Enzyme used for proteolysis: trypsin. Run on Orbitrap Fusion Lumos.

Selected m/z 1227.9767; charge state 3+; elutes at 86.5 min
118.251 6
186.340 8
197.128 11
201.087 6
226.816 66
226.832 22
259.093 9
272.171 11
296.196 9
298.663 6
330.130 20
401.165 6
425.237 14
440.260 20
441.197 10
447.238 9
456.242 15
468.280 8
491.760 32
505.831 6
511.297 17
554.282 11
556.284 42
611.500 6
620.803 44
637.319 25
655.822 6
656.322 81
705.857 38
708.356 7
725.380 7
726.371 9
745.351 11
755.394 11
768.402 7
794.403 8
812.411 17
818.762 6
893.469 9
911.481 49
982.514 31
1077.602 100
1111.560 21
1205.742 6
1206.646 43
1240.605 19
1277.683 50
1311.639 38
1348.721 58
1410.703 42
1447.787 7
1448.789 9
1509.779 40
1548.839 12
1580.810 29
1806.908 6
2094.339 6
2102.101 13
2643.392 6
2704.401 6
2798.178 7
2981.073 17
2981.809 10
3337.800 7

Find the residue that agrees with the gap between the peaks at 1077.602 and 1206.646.
Gap of 129.044 observed, consistent with residue mass 129.043 for glutamate (E).

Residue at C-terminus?
Arginine, symbol R.

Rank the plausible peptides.
(+304.21)-YEQSVAEEAVVAPVVEETVAAEPIVQEAPAPR (99%)

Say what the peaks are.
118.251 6 ?
186.340 8 ?
197.128 11 int(PV)
201.087 6 int(AE)
226.816 66 ?
226.832 22 ?
259.093 9 int(EE)
272.171 11 y2+
296.196 9 int(PVV)
298.663 6 ?
330.130 20 int(AEE)
401.165 6 int(AEEA)
425.237 14 y8-H2O++
440.260 20 y4+
441.197 10 ?
447.238 9 ?
456.242 15 ?
468.280 8 b1+
491.760 32 ?
505.831 6 ?
511.297 17 y5+
554.282 11 int(PVVEE)
556.284 42 ?
611.500 6 ?
620.803 44 ?
637.319 25 ?
655.822 6 ?
656.322 81 ?
705.857 38 ?
708.356 7 b3-NH3+
725.380 7 b3+
726.371 9 ?
745.351 11 ?
755.394 11 ?
768.402 7 y7+
794.403 8 b4-H2O+
812.411 17 b4+
818.762 6 ?
893.469 9 b5-H2O+
911.481 49 b5+
982.514 31 b6+
1077.602 100 y10+
1111.560 21 b7+
1205.742 6 ?
1206.646 43 y11+
1240.605 19 b8+
1277.683 50 y12+
1311.639 38 b9+
1348.721 58 y13+
1410.703 42 b10+
1447.787 7 y14+
1448.789 9 y14+ 13C
1509.779 40 b11+
1548.839 12 y15+
1580.810 29 b12+
1806.908 6 y17+
2094.339 6 ?
2102.101 13 y20+
2643.392 6 ?
2704.401 6 ?
2798.178 7 ?
2981.073 17 ?
2981.809 10 ?
3337.800 7 ?

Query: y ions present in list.
y2, y4, y5, y7, y10, y11, y12, y13, y14, y15, y17 and y20.

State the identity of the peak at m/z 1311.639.
The identity of the m/z 1311.639 peak is b9+: the first 9 residues (YEQSVAEEA), charge 1+.

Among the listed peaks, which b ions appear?
b1, b3, b4, b5, b6, b7, b8, b9, b10, b11 and b12.